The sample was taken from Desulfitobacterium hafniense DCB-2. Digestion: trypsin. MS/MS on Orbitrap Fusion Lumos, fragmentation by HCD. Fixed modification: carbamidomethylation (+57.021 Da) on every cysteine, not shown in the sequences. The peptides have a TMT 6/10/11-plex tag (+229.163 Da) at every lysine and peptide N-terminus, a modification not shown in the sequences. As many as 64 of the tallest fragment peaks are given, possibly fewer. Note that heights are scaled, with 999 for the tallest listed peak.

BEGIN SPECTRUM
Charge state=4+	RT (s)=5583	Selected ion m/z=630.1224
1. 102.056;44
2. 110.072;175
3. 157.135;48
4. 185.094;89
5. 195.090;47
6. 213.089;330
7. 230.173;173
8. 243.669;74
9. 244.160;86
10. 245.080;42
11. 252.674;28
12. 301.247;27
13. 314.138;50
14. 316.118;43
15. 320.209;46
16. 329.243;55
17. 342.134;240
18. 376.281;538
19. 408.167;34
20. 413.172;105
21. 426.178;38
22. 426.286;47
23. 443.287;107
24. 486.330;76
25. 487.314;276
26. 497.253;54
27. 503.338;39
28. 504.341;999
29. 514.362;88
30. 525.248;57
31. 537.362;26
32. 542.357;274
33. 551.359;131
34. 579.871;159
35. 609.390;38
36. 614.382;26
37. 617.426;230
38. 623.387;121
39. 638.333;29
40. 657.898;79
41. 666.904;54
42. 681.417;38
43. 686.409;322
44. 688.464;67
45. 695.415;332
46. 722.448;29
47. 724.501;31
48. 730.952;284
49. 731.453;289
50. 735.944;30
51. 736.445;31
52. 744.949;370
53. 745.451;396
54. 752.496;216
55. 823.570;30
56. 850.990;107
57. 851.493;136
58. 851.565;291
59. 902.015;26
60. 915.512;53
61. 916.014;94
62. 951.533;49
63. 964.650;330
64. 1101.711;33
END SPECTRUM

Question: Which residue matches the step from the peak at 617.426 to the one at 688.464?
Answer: For a gap of 71.038, the match is alanine (A), with residue mass 71.037.

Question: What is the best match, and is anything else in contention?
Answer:
* VNVPIVLHGSSGVPDEAIQK [very high, 99%]

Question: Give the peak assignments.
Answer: 102.06: Imm-E; 110.07: Imm-H; 185.09: int PD-CO; 195.09: int HG; 213.09: int PD; 230.17: cleaved tag; 244.16: y2-NH3^2; 245.08: int DE; 252.67: y2^2; 301.25: a1; 316.12: int DEA; 329.24: b1; 342.13: int PDE; 376.28: y1; 413.17: int PDEA; 443.29: b2; 486.33: y2-H2O; 487.31: y2-NH3; 504.34: y2; 514.36: a3; 542.36: b3; 551.36: b8^2; 579.87: b9^2; 614.38: b10-H2O^2; 617.43: y3; 623.39: b10^2; 657.90: b11-H2O^2; 666.90: b11^2; 686.41: b12-H2O^2; 688.46: y4; 695.42: b12^2; 724.50: a5; 735.94: b13-H2O^2; 736.45: b13-H2O^2+i; 744.95: b13^2; 745.45: b13^2+i; 752.50: b5; 823.57: a6; 850.99: b15^2; 851.49: b15^2+i; 851.57: b6; 915.51: b16^2; 916.01: b16^2+i; 964.65: b7; 1101.71: b8